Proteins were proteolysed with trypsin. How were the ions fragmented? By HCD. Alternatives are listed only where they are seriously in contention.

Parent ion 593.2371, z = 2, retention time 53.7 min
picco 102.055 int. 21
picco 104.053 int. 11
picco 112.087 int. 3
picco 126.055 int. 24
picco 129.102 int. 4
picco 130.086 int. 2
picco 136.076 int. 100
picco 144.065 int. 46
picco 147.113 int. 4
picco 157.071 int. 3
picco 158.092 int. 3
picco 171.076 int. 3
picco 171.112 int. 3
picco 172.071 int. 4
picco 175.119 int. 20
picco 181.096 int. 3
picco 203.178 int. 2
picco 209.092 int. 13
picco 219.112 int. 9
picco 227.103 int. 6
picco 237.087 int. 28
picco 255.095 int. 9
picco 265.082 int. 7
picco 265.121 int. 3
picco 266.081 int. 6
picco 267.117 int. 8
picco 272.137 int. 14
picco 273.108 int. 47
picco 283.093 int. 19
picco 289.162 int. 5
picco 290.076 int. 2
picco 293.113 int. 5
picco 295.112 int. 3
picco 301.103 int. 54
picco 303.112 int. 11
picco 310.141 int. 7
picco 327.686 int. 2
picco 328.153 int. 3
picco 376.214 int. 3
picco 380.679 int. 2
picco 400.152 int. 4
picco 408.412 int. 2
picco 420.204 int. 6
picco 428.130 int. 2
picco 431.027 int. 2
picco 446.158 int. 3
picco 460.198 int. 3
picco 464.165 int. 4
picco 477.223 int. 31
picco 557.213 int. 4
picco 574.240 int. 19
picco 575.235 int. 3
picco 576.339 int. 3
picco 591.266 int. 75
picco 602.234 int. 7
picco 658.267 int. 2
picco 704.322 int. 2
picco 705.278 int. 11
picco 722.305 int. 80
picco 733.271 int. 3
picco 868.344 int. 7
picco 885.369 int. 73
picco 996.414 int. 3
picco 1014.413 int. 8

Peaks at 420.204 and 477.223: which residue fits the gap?
The residue matching the gap of 57.019 is glycine (G), residue mass 57.021.

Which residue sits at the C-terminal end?
The residue is arginine (R).

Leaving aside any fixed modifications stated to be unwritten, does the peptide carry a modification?
Yes. Modification list: acetylation on the N-terminus.

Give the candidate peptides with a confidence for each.
(+42.01)-EEYMNGMNR
Est. probability: 0.99

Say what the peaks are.
175.12,y1
289.16,y2
420.20,y3
477.22,y4
591.27,y5
722.31,y6
885.37,y7
1014.41,y8
301.10,b2
464.17,b3
158.09,y1-NH3
272.14,y2-NH3
460.20,y4-NH3
574.24,y5-NH3
705.28,y6-NH3
868.34,y7-NH3
283.09,b2-H2O
446.16,b3-H2O
144.07,a1
273.11,a2
172.07,internal NG
265.12,internal EY-CO
267.12,internal YM-CO
293.11,internal EY
295.11,internal YM
303.11,internal MNG
102.06,immonium E
104.05,immonium M
112.09,immonium R-NH3
136.08,immonium Y

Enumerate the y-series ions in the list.
y1, y2, y3, y4, y5, y6, y7 and y8.

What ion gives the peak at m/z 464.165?
Ion b3 is the peak at m/z 464.165: the first 3 residues (EEY), charge 1+.

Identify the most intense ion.
m/z 136.076, ion immonium Y, the immonium ion of tyrosine.